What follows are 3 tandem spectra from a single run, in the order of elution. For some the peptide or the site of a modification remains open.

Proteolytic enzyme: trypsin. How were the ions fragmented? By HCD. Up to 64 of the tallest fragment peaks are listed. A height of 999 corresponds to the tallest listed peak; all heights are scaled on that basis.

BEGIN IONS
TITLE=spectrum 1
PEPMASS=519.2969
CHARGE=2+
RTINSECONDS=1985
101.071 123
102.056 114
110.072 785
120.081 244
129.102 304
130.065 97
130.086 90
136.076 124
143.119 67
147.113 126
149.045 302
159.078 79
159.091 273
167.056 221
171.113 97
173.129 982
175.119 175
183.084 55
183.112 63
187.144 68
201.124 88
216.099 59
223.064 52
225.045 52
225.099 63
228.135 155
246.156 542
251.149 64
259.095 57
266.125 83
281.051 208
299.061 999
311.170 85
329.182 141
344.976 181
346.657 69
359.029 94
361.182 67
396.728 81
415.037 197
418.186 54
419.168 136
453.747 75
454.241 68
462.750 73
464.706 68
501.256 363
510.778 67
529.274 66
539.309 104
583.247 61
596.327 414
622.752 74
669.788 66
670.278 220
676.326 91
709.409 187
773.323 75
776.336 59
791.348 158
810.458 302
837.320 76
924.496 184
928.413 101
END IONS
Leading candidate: NTILGHVQR
Confidence: 0.75
Other candidates: n/a
Annotated peaks:
ion	m/z
Q immonium	101.07
H immonium	110.07
y1	175.12
b2	216.10
b3-H2O	311.17
b3	329.18
prec-NH3++	510.78
y4	539.31
y5	596.33
y6	709.41

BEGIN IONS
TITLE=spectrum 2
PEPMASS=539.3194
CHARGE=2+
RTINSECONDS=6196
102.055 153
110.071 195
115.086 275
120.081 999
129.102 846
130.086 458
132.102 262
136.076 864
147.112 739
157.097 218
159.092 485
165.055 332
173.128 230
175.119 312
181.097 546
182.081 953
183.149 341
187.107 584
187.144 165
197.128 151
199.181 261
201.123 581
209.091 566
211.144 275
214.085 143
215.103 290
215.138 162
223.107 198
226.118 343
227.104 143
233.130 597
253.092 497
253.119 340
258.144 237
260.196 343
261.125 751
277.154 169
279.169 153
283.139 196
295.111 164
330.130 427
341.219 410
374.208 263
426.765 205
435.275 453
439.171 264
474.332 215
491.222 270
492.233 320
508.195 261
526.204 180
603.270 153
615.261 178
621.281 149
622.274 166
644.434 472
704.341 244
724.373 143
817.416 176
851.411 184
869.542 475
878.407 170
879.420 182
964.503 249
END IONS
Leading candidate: (pyro)-QPPQGLTILK
Confidence: 0.85
Other candidates: n/a
Annotated peaks:
ion	m/z
y1-H2O	129.10
y1-NH3	130.09
y1	147.11
a2	181.10
b2	209.09
y2	260.20
PQG internal	283.14
y8-NH3++	426.77
y8++	435.28
y4	474.33
b5	491.22
y6	644.43
y8	869.54

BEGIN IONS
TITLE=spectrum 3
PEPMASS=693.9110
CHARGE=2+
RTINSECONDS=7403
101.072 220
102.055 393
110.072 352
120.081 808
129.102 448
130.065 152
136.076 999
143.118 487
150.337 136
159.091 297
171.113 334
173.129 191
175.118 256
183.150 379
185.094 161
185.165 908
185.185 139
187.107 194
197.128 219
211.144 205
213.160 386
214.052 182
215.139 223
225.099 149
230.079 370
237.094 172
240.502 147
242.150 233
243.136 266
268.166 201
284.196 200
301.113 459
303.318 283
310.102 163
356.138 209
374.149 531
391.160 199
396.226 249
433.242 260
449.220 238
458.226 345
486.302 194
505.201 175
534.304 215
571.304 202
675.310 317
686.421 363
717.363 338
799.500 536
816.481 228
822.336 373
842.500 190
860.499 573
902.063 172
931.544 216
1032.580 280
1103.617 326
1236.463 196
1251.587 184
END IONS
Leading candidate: LGIATAPVLFAWK
Confidence: 0.85
Other candidates: n/a
Annotated peaks:
ion	m/z
F immonium	120.08
y1-H2O	129.10
a2	143.12
W immonium	159.09
b2	171.11
b3	284.20
y7	860.50
y8	931.54
y9	1032.58
y10	1103.62